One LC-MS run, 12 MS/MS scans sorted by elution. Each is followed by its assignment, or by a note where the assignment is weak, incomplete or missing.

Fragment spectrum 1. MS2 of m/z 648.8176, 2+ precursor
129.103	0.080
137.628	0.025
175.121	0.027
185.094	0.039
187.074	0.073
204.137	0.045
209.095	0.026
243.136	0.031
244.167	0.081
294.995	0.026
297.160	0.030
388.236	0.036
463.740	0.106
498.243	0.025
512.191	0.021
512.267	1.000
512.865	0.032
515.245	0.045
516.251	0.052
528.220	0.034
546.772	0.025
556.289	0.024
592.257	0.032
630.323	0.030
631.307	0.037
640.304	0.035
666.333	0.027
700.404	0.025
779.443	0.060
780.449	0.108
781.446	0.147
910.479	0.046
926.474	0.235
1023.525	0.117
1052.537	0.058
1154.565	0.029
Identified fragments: y1 at 175.121, y8 at 926.474, y8++ at 463.740, y9 at 1023.525, y9++ at 512.267, b2 at 187.074, prec-NH3++ at 640.304, internal SP at 185.094
Hits:
* DASPPEQQTPAR	probable
Bonds covered: 4 of 11
Protein match: Type I-E CRISPR-associated protein Cse1/CasA (casA, A0A4P6HI22)
Order not fixed by the main ion series: D1-A2, P5-A11

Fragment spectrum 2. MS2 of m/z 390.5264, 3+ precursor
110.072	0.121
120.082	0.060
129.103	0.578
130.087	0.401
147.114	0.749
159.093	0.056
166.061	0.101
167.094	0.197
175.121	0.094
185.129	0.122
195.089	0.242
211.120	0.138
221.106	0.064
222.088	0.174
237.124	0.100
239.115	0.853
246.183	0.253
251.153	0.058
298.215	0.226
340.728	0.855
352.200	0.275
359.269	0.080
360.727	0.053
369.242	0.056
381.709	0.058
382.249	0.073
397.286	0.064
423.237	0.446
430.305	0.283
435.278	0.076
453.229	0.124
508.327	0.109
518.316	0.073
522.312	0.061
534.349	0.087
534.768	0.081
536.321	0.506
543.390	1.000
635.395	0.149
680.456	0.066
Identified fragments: y1 at 147.114, y4++ at 237.124, y7++ at 453.229, y8++ at 534.768, y1-H2O at 129.103, y1-NH3 at 130.087, F immonium at 120.082
Hits:
* TYFERDNPK	probable
Bonds covered: 4 of 8
Protein match: Tfp pilus assembly protein PilF (C3Y92_18375, A0A4P6HQM7)
Order not fixed by the main ion series: F3-R5, D6-P8
Likely also present: THIALVK [z=2] - b2 at 239.115, y2 at 246.183, b3 at 352.200, b4 at 423.237, y4 at 430.305, b5 at 536.321, y5 at 543.390

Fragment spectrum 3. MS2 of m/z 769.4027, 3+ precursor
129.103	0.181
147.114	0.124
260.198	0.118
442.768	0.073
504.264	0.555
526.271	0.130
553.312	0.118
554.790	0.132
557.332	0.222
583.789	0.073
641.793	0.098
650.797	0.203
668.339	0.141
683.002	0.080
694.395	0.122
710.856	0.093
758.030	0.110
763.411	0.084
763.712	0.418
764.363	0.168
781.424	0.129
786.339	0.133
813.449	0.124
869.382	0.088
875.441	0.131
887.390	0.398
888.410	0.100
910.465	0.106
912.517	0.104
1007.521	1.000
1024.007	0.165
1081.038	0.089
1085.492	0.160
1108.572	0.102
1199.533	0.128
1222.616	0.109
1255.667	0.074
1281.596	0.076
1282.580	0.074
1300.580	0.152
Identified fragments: y1 at 147.114, y2 at 260.198, y5 at 557.332, y6 at 694.395, y9++ at 526.271, y10++ at 583.789, y11 at 1281.596, b8 at 813.449, b9 at 912.517, b12 at 1255.667, b16++ at 875.441, b19++ at 1024.007, y1-H2O at 129.103, y20-NH3++ at 1081.038, prec-H2O+++ at 763.411, prec-NH3+++ at 763.712
Hits:
* KGEKDGVVVIDDYGHHPAEIK	probable
Bonds covered: 9 of 20
Protein match: UDP-N-acetylmuramate--L-alanine ligase (murC, A0A4P6HQM8)
Order not fixed by the main ion series: K1-V8, Y13-H15, P17-E19
Likely also present: GAEDGRAETPTNTPELDKYSR [z=3] - y4 at 553.312, y5 at 668.339, y6 at 781.424, b8 at 786.339, b9 at 887.390, y7 at 910.465, y8 at 1007.521, b11 at 1085.492, y9 at 1108.572, b12 at 1199.533, y10 at 1222.616, b13 at 1300.580

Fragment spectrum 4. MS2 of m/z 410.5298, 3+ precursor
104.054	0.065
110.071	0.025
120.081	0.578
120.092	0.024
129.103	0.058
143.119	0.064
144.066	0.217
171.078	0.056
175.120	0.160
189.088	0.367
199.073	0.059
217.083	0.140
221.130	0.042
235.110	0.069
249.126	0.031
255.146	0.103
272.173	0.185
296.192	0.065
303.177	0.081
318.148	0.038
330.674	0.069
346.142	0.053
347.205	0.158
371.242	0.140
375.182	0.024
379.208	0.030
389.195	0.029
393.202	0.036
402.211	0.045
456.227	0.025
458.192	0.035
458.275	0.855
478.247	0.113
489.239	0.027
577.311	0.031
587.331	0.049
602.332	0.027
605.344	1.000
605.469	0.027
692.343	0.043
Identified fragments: y1 at 175.120, y3 at 347.205, y4 at 478.247, y5 at 577.311, y6 at 692.343, y7-NH3++ at 402.211, b2-CH4SO at 199.073, b3-CH4SO at 346.142, prec-CH4SO+++ at 389.195, M immonium at 104.054, F immonium at 120.081
Hits:
* M(+15.99)DFKDVMTAR	confident
Bonds covered: 5 of 9
Protein match: Nitroreductase family protein (C3Y92_03150, A0A4P6HKA1)
Order not fixed by the main ion series: M1-K4, T8-A9

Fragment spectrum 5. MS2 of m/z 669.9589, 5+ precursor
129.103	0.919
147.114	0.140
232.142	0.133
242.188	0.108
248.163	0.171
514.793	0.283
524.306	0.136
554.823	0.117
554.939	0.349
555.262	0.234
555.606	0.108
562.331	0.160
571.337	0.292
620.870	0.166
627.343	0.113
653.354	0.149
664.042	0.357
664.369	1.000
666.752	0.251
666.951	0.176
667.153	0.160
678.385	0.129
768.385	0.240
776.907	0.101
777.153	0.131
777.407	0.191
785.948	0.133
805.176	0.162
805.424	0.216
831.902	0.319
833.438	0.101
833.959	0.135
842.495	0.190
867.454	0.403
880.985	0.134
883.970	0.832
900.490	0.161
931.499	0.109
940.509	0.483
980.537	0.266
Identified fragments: y2 at 232.142, y16++ at 831.902, y16+++ at 554.939, b2 at 242.188, b14++ at 785.948, b14+++ at 524.306, b15++ at 842.495
Hits:
* KIDAGERPTRPVLHLPGGSQGGREDYLVDGR	possible

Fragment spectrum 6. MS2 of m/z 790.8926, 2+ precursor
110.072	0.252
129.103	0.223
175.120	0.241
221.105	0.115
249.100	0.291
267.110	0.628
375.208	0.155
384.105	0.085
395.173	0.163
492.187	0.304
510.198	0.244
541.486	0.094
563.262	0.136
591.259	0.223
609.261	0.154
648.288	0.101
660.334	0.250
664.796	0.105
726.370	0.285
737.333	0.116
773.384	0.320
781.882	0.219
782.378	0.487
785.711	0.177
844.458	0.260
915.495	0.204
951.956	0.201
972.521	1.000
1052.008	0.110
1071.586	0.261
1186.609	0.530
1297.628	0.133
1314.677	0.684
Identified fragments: y1 at 175.120, y6 at 660.334, y8 at 844.458, y9 at 915.495, y10 at 972.521, y11 at 1071.586, y12 at 1186.609, y13 at 1314.677, y14++ at 726.370, b2 at 267.110, b3 at 395.173, b4 at 510.198, b5 at 609.261, b7 at 737.333, b2-H2O at 249.100, b4-H2O at 492.187, b5-H2O at 591.259, prec-H2O++ at 781.882, prec-NH3++ at 782.378, H immonium at 110.072
Hits:
* EHQDVGAALGLDAER	confident
Bonds covered: 9 of 14
Protein match: Serine--tRNA ligase (serS, A0A4V0YRA5)
Order not fixed by the main ion series: A8-L9, G10-E14

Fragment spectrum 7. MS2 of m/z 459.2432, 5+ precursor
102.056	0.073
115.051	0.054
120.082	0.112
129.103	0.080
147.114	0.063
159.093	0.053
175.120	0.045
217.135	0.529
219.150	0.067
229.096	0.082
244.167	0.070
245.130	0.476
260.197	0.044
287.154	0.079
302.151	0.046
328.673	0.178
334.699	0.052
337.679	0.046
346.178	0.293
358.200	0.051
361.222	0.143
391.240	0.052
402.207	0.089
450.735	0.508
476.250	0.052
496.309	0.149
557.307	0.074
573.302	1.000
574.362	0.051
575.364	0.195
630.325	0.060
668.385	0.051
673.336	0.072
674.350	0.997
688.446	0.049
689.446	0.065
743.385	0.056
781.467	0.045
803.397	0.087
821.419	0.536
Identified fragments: y1 at 175.120, y5 at 668.385, y5++ at 334.699, y6 at 781.467, y6++ at 391.240, y8++ at 496.309, b5 at 557.307, b6 at 743.385, E immonium at 102.056, W immonium at 159.093
Hits:
* VRVDSWEDGQEPILHVEKR	probable
Bonds covered: 6 of 18
Protein match: Acyl-CoA dehydrogenase (C3Y92_01775, A0A4P6HGH3)
Order not fixed by the main ion series: V1-S5, E7-E11, P12-I13, H15-K18

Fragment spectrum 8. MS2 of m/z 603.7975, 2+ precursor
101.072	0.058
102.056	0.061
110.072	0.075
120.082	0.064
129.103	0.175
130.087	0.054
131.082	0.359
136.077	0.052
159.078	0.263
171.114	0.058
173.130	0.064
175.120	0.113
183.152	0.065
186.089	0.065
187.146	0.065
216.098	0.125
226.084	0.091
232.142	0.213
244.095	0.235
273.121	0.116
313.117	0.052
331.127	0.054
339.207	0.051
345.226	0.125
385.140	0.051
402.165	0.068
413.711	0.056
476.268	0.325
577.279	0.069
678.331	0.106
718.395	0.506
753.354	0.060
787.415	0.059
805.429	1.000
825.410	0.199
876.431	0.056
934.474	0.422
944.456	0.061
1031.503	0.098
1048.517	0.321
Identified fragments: y1 at 175.120, y2 at 232.142, y3 at 345.226, y4 at 476.268, y6 at 718.395, y7 at 805.429, y8 at 934.474, y9 at 1048.517, b2 at 159.078, b3 at 273.121, b4 at 402.165, y7-H2O at 787.415, b4-NH3 at 385.140, a2 at 131.082, internal LG at 171.114, internal AN at 186.089, internal NE-CO at 216.098, internal NE-H2O at 226.084, internal NE at 244.095, internal NES-H2O at 313.117, internal NES at 331.127, E immonium at 102.056
Hits:
* SANESLEMLGR	confident
Bonds covered: 8 of 10
Protein match: Adenine deaminase (ade, A0A4P6HQV5)
Order not fixed by the main ion series: S1-A2, L6-E7

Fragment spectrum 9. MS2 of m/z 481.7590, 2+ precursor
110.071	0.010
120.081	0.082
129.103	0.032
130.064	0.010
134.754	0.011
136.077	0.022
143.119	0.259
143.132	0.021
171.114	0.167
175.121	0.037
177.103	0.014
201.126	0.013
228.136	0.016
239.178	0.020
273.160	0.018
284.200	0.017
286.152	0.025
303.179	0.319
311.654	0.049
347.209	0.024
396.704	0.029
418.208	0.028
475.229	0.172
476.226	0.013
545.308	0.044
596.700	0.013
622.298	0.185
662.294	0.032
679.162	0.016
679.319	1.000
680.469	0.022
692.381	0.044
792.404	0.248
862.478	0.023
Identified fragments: y1 at 175.121, y2 at 303.179, y3 at 418.208, y4 at 475.229, y5 at 622.298, y5++ at 311.654, y6 at 679.319, y7 at 792.404, y7++ at 396.704, b2 at 171.114, b3 at 284.200, b6 at 545.308, y2-NH3 at 286.152, y6-NH3 at 662.294, a2 at 143.119, F immonium at 120.081
Hits:
* GLIGFGDQR	confident
Bonds covered: 7 of 8
Protein match: Flagellar assembly factor FliW (fliW, A0A4P6HIB4)
Order not fixed by the main ion series: G1-L2

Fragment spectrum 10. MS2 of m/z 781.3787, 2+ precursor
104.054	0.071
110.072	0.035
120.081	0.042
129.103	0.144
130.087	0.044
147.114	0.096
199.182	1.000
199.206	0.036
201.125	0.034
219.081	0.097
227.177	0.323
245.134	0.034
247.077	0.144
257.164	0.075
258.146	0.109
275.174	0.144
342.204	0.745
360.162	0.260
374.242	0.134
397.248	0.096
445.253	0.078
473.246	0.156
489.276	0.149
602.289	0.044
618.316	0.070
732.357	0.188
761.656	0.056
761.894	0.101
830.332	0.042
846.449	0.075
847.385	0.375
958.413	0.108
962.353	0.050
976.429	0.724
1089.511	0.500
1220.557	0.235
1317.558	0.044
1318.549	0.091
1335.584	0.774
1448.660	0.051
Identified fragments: y1 at 147.114, y2 at 275.174, y3 at 374.242, y5 at 618.316, y6 at 732.357, y7 at 847.385, y8 at 976.429, y9 at 1089.511, y10 at 1220.557, y11 at 1335.584, y12 at 1448.660, b2 at 227.177, b3 at 342.204, b4 at 473.246, y1-H2O at 129.103, y1-NH3 at 130.087, y2-H2O at 257.164, y2-NH3 at 258.146, y8-H2O at 958.413, y11-NH3 at 1318.549, a2 at 199.182, a4 at 445.253, internal DM-CO at 219.081, internal ML at 245.134, internal DM at 247.077, internal IDM at 360.162, M immonium at 104.054
Hits:
* LIDMLEDNEDVQK	confident
Bonds covered: 11 of 12
Protein match: Probable transcriptional regulatory protein C3Y92_06750 (C3Y92_06750, A0A4P6HLX6)
Order not fixed by the main ion series: E9-D10

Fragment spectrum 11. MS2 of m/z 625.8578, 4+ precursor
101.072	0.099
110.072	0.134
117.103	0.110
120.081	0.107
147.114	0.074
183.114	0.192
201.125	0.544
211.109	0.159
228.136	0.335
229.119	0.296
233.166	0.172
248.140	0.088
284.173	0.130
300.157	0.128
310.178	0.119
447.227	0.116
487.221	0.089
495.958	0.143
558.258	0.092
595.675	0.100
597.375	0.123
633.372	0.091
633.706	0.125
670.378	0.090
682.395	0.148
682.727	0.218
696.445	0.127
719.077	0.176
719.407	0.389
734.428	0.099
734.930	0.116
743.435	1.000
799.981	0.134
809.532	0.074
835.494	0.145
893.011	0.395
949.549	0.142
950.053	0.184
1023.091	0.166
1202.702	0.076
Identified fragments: y1 at 147.114, y2 at 284.173, y5 at 597.375, y6 at 696.445, y7 at 809.532, y13++ at 743.435, y13+++ at 495.958, y14++ at 799.981, y15++ at 835.494, y16++ at 893.011, y16+++ at 595.675, y17++ at 949.549, y17+++ at 633.372, y18++ at 1023.091, y18+++ at 682.395, b2 at 229.119, y13-H2O++ at 734.428, y13-NH3++ at 734.930, b2-H2O at 211.109, b3-H2O at 310.178, a2 at 201.125, internal VQ at 228.136, internal IDA at 300.157, internal FIDA at 447.227, Q immonium at 101.072, H immonium at 110.072, F immonium at 120.081, y17+++ iso1 at 633.706, y18+++ iso1 at 682.727, y17++ iso1 at 950.053
Hits:
* EVVQFIDALPQKEGHLVTVLHK	confident
Bonds covered: 12 of 21
Protein match: NAD(P)H-dependent oxidoreductase subunit E (C3Y92_00825, A0A4P6HX88)
Order not fixed by the main ion series: E1-V2, V3-Q4, P10-H15, T18-L20

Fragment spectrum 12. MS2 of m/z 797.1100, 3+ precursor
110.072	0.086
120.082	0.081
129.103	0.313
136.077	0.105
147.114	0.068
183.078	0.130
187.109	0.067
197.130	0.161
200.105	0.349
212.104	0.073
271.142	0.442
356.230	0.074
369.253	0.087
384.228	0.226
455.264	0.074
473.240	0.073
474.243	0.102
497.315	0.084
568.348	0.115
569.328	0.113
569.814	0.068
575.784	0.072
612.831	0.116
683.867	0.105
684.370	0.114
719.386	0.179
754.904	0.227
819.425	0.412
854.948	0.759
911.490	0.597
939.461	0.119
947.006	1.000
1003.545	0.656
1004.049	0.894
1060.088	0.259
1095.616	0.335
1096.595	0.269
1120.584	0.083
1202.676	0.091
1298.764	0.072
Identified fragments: y12++ at 612.831, y14++ at 683.867, y15++ at 719.386, y16++ at 754.904, y17++ at 819.425, y18++ at 854.948, y19++ at 911.490, y20++ at 947.006, y21++ at 1003.545, y22++ at 1060.088, y23++ at 1095.616, b2 at 200.105, b3 at 271.142, b4 at 384.228, b5 at 497.315, b6 at 568.348, y11-NH3 at 1120.584, b2-NH3 at 183.078, a4 at 356.230, internal ALLA at 369.253, y14++ iso1 at 684.370, y21++ iso1 at 1004.049
Hits:
* AQALLALAEAAAASPGRPATGPQTR	probable
Bonds covered: 11 of 24
Protein match: Glycosyltransferase family 1 protein (C3Y92_03650, A0A4P6HHW9)
Order not fixed by the main ion series: A1-Q2, S14-R25

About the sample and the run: Experimental condition: material: cells; genotype: wild type; treatment: electron donor: ethanol; dose: 20 mM; medium: sulfate basal medium with cobalt and vitamin B12; time: mid-exponential phase. Enzyme used for proteolysis: trypsin. Instrument = Orbitrap Exploris 480; fragmentation = HCD.